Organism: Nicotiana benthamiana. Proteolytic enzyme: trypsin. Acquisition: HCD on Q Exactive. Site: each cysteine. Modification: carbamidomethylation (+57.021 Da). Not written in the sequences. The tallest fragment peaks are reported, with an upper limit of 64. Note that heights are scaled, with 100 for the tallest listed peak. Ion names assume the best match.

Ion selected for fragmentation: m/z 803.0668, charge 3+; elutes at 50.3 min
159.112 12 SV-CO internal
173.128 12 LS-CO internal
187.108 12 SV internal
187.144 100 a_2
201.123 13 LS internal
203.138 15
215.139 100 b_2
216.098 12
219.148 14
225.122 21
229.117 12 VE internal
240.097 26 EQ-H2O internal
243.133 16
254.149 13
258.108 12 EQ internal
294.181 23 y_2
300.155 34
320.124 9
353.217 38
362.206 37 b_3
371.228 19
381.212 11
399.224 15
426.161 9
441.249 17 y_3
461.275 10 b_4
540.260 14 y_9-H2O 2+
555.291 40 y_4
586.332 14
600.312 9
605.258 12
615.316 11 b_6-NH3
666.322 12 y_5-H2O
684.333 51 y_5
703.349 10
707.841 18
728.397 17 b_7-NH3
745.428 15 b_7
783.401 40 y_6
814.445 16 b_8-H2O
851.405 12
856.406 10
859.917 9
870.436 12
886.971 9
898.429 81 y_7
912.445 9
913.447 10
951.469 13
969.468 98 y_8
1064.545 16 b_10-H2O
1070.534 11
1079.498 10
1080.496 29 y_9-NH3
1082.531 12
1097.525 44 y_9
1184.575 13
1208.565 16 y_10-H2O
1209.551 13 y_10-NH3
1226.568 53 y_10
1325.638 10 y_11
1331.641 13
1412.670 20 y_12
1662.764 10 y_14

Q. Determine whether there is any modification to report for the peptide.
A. No reportable modification.

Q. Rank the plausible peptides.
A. TLFVGNLSYSVEQADVENFFK (0.99)

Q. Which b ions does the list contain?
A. b2, b3, b4 and b7.

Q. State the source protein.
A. Nucleolin 1 isoform X1 (LOC104227888, A0A1U7WV45, Nicotiana sylvestris), residues 365 to 385 (other genes whose proteins hold it: 3).

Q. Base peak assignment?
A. The ion observed at m/z 187.144 is a_2. It represents the first 2 residues (TL), charge 1+, minus CO.

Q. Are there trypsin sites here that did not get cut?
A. None present.